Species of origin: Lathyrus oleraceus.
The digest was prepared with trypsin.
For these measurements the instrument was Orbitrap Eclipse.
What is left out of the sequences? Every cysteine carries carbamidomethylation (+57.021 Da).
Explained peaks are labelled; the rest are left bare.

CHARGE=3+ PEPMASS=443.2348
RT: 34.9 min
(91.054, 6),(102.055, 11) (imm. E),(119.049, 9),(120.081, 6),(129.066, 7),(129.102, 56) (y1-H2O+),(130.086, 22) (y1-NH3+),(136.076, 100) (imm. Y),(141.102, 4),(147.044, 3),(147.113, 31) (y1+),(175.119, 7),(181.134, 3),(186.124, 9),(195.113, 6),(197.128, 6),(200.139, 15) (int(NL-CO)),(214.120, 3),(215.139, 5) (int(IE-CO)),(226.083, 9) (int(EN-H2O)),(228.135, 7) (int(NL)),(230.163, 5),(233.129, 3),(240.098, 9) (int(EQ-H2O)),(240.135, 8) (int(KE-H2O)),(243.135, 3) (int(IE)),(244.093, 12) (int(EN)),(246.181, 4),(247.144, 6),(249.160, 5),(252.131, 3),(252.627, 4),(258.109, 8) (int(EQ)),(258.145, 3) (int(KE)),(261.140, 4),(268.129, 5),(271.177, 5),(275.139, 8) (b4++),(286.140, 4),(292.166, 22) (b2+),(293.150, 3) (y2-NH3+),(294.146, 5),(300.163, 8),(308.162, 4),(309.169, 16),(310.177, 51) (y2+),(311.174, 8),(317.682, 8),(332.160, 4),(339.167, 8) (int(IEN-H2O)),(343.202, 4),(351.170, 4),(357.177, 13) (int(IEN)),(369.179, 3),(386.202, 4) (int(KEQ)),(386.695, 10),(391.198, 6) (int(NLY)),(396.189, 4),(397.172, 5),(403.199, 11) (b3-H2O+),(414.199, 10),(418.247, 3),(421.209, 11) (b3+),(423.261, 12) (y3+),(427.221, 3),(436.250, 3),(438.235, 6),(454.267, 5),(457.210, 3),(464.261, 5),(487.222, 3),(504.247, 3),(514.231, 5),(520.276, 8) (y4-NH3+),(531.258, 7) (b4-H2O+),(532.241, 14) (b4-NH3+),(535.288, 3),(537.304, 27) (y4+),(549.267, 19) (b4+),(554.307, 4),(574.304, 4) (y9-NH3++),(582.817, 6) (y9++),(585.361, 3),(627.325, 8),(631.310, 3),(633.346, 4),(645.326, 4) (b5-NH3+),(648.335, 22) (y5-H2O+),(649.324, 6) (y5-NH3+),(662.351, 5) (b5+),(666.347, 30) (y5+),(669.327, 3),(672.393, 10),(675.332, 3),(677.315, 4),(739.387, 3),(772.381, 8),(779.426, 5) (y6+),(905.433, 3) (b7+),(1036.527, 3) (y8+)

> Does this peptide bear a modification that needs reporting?
No, there is none to report.

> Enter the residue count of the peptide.
10 residues in total.

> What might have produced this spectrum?
YKEQIENLYK (0.99)

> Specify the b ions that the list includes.
b2, b3, b4, b5 and b7.

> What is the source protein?
Acyl-activating enzyme 16 (KIW84_071919, A0A9D4ZWQ7, Pisum sativum), residues 700 to 709.

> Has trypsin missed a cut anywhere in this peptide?
1 altogether: after K2.